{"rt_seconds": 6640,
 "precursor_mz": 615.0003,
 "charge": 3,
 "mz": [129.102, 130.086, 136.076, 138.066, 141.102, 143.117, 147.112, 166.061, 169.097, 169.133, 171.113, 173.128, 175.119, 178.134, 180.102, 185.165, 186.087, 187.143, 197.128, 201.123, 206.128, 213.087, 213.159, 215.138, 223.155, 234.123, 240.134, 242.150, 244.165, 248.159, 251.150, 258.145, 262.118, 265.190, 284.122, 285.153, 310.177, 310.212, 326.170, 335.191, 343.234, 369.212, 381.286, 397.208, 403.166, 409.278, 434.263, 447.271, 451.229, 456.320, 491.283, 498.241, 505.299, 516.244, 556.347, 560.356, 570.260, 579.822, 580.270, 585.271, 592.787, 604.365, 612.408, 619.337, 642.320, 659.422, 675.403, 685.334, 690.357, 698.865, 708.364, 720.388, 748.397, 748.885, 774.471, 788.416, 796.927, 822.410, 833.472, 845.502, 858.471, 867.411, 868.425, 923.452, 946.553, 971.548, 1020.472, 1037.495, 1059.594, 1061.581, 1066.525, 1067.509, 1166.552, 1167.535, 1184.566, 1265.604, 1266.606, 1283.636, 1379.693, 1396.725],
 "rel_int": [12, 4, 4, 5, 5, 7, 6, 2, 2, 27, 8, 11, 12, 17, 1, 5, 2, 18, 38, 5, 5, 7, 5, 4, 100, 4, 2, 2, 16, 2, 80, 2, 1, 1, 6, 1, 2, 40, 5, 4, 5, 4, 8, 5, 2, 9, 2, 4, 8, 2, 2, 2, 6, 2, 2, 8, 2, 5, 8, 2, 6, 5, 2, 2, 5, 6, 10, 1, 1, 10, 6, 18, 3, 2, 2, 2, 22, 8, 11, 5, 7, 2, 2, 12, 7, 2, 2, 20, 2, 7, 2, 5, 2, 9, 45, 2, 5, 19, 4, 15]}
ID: HLPVLVFNTNKEFER
Confidence in the match: 99%
Formula: C85H131N23O23; Share of listed intensity explained: 65%; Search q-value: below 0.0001; From protein: Vacuolar transporter chaperone complex subunit 4 (VTC4, P47075); Species: Saccharomyces cerevisiae; Order not shown by the fragments: H1-L2, F13-E14
Identified fragments:
175.12  y1+
451.23  y3+
580.27  y4+
708.36  y5+
822.41  y6+
923.45  y7+
1037.50  y8+
1184.57  y9+
592.79  y9++
1283.64  y10+
642.32  y10++
1396.73  y11+
698.87  y11++
748.40  y12++
796.93  y13++
251.15  b2+
447.27  b4+
560.36  b5+
659.42  b6+
690.36  y5-H2O+
1020.47  y8-NH3+
1166.55  y9-H2O+
1167.54  y9-NH3+
1266.61  y10-NH3+
1379.69  y11-NH3+
788.42  y13-NH3++
223.16  a2+
169.13  PV-CO internal
185.17  VL-CO internal
197.13  PV internal
213.16  VL internal
234.12  FN-CO internal
240.13  KE-H2O internal
258.15  KE internal
262.12  FN internal
310.21  LPV internal
409.28  PVLV internal
556.35  PVLVF internal

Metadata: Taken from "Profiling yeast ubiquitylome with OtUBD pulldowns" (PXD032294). The material is from Saccharomyces cerevisiae. Recorded for this sample: material: whole cell lysate, affinity pulldown eluate; medium: YPD; time: mid-exponential phase. The enzyme used for digestion was trypsin. The instrument in this experiment was Q Exactive.